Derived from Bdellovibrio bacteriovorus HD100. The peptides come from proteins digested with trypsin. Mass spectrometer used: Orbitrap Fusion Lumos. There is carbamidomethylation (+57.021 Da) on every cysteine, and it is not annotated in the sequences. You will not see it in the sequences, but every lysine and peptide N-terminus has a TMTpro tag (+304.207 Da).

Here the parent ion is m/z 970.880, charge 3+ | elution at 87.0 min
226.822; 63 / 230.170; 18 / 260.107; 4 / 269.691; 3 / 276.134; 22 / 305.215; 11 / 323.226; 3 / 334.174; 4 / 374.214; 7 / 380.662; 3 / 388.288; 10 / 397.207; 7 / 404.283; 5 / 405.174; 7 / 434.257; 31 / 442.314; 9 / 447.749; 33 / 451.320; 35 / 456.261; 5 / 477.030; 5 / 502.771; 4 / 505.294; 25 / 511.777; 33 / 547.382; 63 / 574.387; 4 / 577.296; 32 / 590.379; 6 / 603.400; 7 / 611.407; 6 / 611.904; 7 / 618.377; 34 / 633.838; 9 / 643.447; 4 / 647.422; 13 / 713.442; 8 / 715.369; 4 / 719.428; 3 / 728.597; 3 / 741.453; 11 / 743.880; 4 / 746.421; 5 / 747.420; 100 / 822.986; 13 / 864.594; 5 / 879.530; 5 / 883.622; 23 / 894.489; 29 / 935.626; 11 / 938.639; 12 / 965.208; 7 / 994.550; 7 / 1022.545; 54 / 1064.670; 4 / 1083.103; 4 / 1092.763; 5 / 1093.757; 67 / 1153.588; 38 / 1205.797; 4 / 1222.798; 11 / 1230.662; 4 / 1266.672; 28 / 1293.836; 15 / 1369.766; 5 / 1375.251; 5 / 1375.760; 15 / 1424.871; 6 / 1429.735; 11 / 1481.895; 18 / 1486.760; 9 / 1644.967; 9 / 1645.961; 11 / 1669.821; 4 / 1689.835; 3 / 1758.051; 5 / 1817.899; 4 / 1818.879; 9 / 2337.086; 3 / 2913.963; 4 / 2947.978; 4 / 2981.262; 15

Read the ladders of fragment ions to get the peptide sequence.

The precursor ion at m/z 970.880 carries charge 3+, so its neutral mass is 2909.618 Da.

y-ion series, C-terminus onward, starting at 19.018 (water plus a proton):
y1 451.320: +432.302 = K(+304.21)
y2 883.622: +432.302 = K(+304.21)
y4 1093.757: +210.135 = a gap, perhaps L/I + P
y5 1222.798: +129.041 = E
y6 1293.836: +71.038 = A
y7 1424.871: +131.035 = M
y8 1481.895: +57.024 = G
y9 1644.967: +163.072 = Y
y10 1758.051: +113.084 = L/I
Mass difference, last y ion to MH+: 1152.57 = a stretch of undetermined residues

b series from the N-terminal end, starting value H+ (1.007):
b1 434.257: +433.250 = E with the terminal +304.21
b2 505.294: +71.037 = A
b3 618.377: +113.083 = L/I
b4 747.420: +129.043 = E
b5 894.489: +147.069 = F
b6 1022.545: +128.056 = Q
b7 1153.588: +131.043 = M
b8 1266.672: +113.084 = L/I
b9 1429.735: +163.063 = Y
b10 1486.760: +57.025 = G

These singly charged ions give only part of the sequence: EALEFQMLYGMAE[210.135 Da]KK. I and L are not distinguished.

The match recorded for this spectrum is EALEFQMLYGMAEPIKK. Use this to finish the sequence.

210.135 Da is PI, whose residues add up to 210.137.
Peptide mass: 2909.622 Da (calculated).

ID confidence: secure, 99%
Labelled peaks: 451.320 y1; 883.622 y2; 442.314 y2 2+; 1093.757 y4; 547.382 y4 2+; 1222.798 y5; 611.904 y5 2+; 1293.836 y6; 647.422 y6 2+; 1424.871 y7; 1481.895 y8; 741.453 y8 2+; 1644.967 y9; 822.986 y9 2+; 1758.051 y10; 879.530 y10 2+; 434.257 b1; 505.294 b2; 618.377 b3; 747.420 b4; 894.489 b5; 1022.545 b6; 1153.588 b7; 1266.672 b8; 1429.735 b9; 1486.760 b10; 1230.662 b16 2+; 590.379 a3; 719.428 a4; 994.550 a6; 965.208 precursor-NH3 3+; 260.107 int QM; 276.134 int FQ; 334.174 int LYG; 405.174 int EFQ; 643.447 int PIK; 305.215 cleaved tag; 1645.961 y9 M+1